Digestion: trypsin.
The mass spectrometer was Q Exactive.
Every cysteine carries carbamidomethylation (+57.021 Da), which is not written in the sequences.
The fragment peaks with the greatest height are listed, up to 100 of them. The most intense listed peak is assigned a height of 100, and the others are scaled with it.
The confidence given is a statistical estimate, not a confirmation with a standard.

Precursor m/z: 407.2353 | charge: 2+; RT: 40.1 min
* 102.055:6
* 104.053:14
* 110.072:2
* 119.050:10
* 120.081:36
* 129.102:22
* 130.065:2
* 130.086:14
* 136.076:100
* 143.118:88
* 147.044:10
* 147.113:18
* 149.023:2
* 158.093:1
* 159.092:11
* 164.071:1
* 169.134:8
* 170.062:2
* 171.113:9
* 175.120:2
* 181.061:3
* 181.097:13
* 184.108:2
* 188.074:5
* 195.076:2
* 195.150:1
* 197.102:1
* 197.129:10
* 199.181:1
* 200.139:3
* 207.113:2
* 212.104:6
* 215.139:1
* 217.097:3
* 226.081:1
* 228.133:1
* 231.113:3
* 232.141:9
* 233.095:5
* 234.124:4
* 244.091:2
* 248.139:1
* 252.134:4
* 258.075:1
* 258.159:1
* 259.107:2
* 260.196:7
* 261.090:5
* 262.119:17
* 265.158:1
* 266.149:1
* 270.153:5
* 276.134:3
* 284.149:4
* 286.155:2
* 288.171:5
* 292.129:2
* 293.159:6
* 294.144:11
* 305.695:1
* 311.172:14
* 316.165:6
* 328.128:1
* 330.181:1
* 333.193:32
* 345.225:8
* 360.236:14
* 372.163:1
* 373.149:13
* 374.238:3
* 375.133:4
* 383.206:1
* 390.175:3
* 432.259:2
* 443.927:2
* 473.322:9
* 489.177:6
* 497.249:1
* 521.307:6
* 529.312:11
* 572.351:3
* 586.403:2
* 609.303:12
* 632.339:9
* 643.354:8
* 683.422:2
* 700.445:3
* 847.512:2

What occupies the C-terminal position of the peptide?
Lysine (K)

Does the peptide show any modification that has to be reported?
The answer is no.

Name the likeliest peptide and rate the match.
- GINPVWK	98%

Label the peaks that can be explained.
147.11 y1; 333.19 y2; 432.26 y3; 529.31 y4; 265.16 y4++; 643.35 y5; 171.11 b2; 129.10 y1-H2O; 130.09 y1-NH3; 316.17 y2-NH3; 143.12 a2; 311.17 internal NPV; 383.21 internal PVW; 497.25 internal NPVW; 159.09 imm W
Probable second peptide in the scan: MENFNLIGRK (3+), giving 261.09 b2; 360.24 y3; 375.13 b3; 473.32 y4; 586.40 y5; 700.45 y6; 847.51 y7